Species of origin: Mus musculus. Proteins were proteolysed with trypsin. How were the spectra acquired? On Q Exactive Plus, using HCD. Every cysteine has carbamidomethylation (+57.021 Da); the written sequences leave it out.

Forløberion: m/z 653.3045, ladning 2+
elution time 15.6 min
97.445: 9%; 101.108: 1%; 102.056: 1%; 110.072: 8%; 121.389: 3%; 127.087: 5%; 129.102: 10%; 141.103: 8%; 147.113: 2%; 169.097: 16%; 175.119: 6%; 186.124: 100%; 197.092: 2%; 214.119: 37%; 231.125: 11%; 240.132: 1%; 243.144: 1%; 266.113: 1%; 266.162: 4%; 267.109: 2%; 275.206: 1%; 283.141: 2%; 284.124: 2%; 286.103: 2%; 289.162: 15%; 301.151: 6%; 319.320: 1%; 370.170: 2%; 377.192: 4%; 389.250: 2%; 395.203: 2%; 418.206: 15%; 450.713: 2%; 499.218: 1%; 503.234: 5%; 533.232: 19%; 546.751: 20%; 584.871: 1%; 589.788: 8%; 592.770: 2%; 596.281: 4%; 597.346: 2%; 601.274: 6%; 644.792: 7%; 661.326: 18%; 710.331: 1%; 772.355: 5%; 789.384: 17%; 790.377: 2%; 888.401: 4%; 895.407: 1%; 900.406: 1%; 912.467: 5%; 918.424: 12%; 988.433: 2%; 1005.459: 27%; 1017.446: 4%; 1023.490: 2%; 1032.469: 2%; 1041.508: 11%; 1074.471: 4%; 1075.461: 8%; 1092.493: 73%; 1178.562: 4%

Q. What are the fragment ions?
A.
175.12	y1
289.16	y2
418.21	y3
533.23	y4
661.33	y5
789.38	y6
918.42	y7
1005.46	y8
503.23	y8 2+
1092.49	y9
546.75	y9 2+
596.28	y10 2+
214.12	b2
301.15	b3
888.40	b8
1017.45	b9
772.36	y6-NH3
900.41	y7-H2O
450.71	y7-H2O 2+
988.43	y8-NH3
1074.47	y9-H2O
1075.46	y9-NH3
197.09	b2-NH3
283.14	b3-H2O
284.12	b3-NH3
370.17	b4-H2O
499.22	b5-H2O
186.12	a2
644.79	p-NH3 2+
101.11	immonium K
102.06	immonium E

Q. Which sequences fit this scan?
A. NVSSEQKDENR
Confidence: 99%
Next best: none found

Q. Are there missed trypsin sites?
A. The count is 1, after K7.

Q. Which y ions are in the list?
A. y1, y2, y3, y4, y5, y6, y7, y8, y9 and y10.